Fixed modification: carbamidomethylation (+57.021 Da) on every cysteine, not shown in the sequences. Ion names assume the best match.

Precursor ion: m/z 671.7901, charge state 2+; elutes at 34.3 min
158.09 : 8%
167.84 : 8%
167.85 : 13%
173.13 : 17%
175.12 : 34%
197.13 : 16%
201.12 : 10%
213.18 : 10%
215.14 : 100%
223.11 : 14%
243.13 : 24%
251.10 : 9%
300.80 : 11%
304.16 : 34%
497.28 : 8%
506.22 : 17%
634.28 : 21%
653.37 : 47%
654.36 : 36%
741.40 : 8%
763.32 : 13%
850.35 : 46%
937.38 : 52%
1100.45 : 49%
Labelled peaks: 175.12 (y1), 304.16 (y2), 506.22 (y4), 634.28 (y5), 763.32 (y6), 850.35 (y7), 937.38 (y8), 1100.45 (y9), 243.13 (b2), 158.09 (y1-NH3), 215.14 (a2), 223.11 (int(YS-CO)), 251.10 (int(YS))
Best candidate: EIYSSEQSDER
Estimated probability: 0.99
Molecular formula: C54H83N15O25
Precursor error: -2.1 ppm
Intensity explained: 69%
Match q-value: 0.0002
Source protein: Transferrin receptor protein 2 (Tfr2, B2GUY2)
Protein's organism: Rattus norvegicus
Neutral mass: 1341.566 Da

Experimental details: organism=Rattus norvegicus. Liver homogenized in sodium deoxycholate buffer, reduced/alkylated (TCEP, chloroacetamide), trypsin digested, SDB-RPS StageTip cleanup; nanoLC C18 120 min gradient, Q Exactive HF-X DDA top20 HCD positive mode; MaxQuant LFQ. Experimental condition: strain: Sprague-Dawley; material: liver; treatment: none (standard diet alone); dose: 0 mg/kg body weight; medium: standard diet; time: 12 weeks. The protease here was trypsin. Precursors were fragmented using HCD.